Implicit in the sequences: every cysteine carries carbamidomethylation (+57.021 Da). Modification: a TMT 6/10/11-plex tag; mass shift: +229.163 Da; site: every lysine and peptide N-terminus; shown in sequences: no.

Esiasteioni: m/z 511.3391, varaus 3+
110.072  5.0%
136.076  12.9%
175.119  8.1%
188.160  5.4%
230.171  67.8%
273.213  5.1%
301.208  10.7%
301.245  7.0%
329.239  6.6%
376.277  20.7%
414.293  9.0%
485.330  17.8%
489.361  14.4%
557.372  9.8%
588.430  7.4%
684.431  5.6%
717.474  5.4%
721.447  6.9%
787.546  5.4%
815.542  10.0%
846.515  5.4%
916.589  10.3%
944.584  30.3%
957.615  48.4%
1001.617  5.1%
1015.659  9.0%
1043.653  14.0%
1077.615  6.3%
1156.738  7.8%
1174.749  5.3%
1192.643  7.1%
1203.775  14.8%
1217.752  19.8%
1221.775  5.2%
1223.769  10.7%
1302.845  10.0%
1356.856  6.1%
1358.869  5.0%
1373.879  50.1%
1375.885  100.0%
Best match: VKEEVLK
Reliability: 0.99
PTMs: only the fixed ones | Precursor mass error: +0.1 ppm | Explained intensity: 39% | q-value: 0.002 | Protein match: SWI/SNF-related matrix-associated actin-dependent regulator of chromatin subfamily A containing DEAD/H box 1 (SMARCAD1, Q9H4L7) | Location: 723-729 | Observed mass: 1530.995 Da | Stretches of unproven order: none
Annotated peaks: 230.171 -> intact tag, 301.245 -> a1, 329.239 -> b1, 376.277 -> y1, 489.361 -> y2, 588.430 -> y3, 717.474 -> y4, 787.546 -> a3, 815.542 -> b3, 846.515 -> y5, 916.589 -> a4, 944.584 -> b4, 1015.659 -> a5, 1043.653 -> b5, 1156.738 -> b6, 1203.775 -> y6

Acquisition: organism=Homo sapiens. The sample: strain: iPSC line with NKX2-1 GFP and SFTPC tdTomato reporters; material: iPSC-derived alveolar epithelial type 2 cells; genotype: doxycycline-inducible KRAS G12D in AAVS1; extract: whole proteome; tmt mix: doxycycline vs vehicle. The protease here was trypsin. Source instrument: Q Exactive HF-X. Peaks come from MaxQuant's processed lists, in which most multiply charged fragments are given as 1+.